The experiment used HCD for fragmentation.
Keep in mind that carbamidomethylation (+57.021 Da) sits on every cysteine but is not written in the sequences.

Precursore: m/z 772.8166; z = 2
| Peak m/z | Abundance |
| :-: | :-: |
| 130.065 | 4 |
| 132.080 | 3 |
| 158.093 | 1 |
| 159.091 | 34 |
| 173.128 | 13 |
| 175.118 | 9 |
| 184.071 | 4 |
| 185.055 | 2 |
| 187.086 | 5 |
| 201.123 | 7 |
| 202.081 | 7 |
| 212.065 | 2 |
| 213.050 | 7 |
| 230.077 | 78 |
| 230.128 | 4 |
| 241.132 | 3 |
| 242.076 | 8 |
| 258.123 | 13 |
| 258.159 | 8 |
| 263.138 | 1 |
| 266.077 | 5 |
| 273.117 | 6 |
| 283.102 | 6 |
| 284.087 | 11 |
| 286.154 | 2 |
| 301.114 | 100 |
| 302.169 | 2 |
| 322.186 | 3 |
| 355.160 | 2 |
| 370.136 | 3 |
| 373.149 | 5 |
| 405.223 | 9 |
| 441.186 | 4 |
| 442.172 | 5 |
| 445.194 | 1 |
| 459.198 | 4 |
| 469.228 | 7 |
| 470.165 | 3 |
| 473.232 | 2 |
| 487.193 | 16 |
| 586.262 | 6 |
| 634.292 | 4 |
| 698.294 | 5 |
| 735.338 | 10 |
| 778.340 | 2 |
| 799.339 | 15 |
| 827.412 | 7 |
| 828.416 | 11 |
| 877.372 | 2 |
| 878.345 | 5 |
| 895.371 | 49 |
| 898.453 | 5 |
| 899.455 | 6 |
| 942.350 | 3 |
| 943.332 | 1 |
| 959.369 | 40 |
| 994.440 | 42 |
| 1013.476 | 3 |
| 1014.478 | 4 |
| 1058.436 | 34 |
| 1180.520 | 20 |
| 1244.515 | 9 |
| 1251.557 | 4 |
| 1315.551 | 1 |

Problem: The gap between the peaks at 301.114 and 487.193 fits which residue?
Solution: The difference is 186.079, which corresponds to tryptophan (W), residue mass 186.079.

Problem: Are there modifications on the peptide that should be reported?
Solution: Yes; oxidation on M10.

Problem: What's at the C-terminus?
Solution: R, that is, arginine.

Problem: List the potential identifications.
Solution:
1) NDAWVCTNDM(ox)FR (confidence 99%)

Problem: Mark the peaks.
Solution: [(158.093, "y1-NH3"), (159.091, "imm W"), (175.118, "y1"), (202.081, "a2"), (212.065, "b2-H2O"), (213.050, "b2-NH3"), (230.077, "b2"), (230.128, "int AW-CO"), (258.123, "int AW"), (258.159, "int WV-CO"), (273.117, "a3"), (283.102, "b3-H2O"), (284.087, "b3-NH3"), (286.154, "int WV"), (301.114, "b3"), (322.186, "y2"), (373.149, "int DAW"), (405.223, "y3-CH4SO"), (459.198, "a4"), (470.165, "b4-NH3"), (487.193, "b4"), (586.262, "b5"), (634.292, "y5-CH4SO"), (698.294, "y5"), (735.338, "y6-CH4SO"), (799.339, "y6"), (895.371, "y7-CH4SO"), (942.350, "y7-NH3"), (959.369, "y7"), (994.440, "y8-CH4SO"), (1058.436, "y8"), (1180.520, "y9-CH4SO"), (1244.515, "y9"), (1251.557, "y10-CH4SO"), (1315.551, "y10")]

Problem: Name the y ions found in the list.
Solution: y1, y2, y5, y6, y7, y8, y9 and y10.

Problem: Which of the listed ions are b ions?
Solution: b2, b3, b4 and b5.

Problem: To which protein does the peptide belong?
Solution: Nuclear transport factor 2 (NUTF2, P61970), residues 109 to 120.

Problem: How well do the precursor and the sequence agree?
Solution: Theory gives m/z 772.8165; the error is then +0.2 ppm.